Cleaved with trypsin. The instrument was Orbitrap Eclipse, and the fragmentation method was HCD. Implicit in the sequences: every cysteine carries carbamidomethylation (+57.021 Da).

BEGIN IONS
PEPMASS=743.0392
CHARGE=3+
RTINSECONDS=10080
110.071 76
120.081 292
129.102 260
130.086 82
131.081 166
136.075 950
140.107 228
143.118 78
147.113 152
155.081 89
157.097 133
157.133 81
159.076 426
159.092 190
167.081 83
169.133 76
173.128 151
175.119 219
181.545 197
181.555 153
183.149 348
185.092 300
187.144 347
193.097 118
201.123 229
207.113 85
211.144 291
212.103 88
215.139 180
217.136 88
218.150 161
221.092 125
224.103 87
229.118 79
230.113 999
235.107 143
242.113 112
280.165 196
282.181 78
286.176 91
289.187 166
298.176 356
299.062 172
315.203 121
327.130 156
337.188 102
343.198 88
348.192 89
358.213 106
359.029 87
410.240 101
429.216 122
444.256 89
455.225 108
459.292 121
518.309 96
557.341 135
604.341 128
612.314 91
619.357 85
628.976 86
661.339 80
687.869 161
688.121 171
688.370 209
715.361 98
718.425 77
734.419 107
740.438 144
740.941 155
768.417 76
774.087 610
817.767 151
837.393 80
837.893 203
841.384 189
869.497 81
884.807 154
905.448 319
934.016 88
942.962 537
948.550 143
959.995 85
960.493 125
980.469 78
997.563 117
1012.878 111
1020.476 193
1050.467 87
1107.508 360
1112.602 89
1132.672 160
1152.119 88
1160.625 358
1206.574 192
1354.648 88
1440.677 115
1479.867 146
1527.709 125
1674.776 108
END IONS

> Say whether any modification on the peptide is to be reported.
Yes, it is modified: deamidation on N13.

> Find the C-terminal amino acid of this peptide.
Arginine, R.

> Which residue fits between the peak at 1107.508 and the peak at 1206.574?
The gap equals 99.066 and corresponds to valine (V), which has a residue mass of 99.068.

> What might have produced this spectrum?
SAALPIFSSFVSN(deam)WDEATKR
Probability: 99%

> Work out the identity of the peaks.
175.119 -> y1 | 604.341 -> y5 | 905.448 -> y7 | 1020.476 -> y8 | 1107.508 -> y9 | 1206.574 -> y10 | 1440.677 -> y12 | 1527.709 -> y13 | 1674.776 -> y14 | 837.893 -> y14²⁺ | 942.962 -> y16²⁺ | 159.076 -> b2 | 230.113 -> b3 | 343.198 -> b4 | 212.103 -> b3-H2O | 131.081 -> a2 | 315.203 -> a4 | 282.181 -> internal ALP | 348.192 -> internal IFS | 358.213 -> internal PIF | 120.081 -> immonium F | 159.092 -> immonium W

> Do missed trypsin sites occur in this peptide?
Yes, 1; the enzyme did not cut after K19.